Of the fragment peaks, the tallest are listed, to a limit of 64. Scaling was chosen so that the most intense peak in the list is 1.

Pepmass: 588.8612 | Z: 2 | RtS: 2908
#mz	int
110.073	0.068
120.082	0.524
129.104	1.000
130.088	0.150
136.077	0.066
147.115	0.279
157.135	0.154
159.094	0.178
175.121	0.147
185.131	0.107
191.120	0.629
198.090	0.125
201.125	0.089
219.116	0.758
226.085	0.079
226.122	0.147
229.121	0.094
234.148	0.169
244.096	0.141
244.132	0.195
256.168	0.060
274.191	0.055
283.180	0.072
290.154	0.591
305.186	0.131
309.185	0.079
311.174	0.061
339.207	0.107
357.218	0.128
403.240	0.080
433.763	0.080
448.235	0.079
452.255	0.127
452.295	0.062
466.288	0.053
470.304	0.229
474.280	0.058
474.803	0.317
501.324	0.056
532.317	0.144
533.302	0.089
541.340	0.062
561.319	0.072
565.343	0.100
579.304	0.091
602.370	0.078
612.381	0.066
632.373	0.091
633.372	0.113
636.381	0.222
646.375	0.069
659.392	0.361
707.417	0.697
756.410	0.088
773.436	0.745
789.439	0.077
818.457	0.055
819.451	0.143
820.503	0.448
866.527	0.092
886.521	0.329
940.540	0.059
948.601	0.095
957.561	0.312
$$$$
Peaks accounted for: 147.115 y1; 234.148 y2; 305.186 y3; 452.255 y4; 565.343 y5; 636.381 y6; 707.417 y7; 820.503 y8; 948.601 y9; 474.803 y9 2+; 532.317 y10 2+; 229.121 b2; 357.218 b3; 470.304 b4; 541.340 b5; 612.381 b6; 129.104 y1-H2O; 130.088 y1-NH3; 466.288 y9-NH3 2+; 339.207 b3-H2O; 452.295 b4-H2O; 201.125 a2; 256.168 int(LAA); 120.082 imm F
Sequence: LDKLAAIFASK - confident, 99%
Elemental formula: C55H93N13O15; Monoisotopic mass: 1175.6914 Da; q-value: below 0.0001
Probably co-isolated: AFALNGTNLVR, 2+, precursor 588.34. Ions: 175.121 y1; 219.116 b2; 274.191 y2; 290.154 b3; 403.240 b4; 501.324 y4; 602.370 y5; 659.392 y6; 773.436 y7; 886.521 y8; 957.561 y9

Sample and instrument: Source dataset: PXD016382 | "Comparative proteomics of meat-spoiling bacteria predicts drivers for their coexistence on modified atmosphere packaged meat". Proteolysis: trypsin. The mass spectrometer used was Q Exactive HF-X, with HCD as the fragmentation method.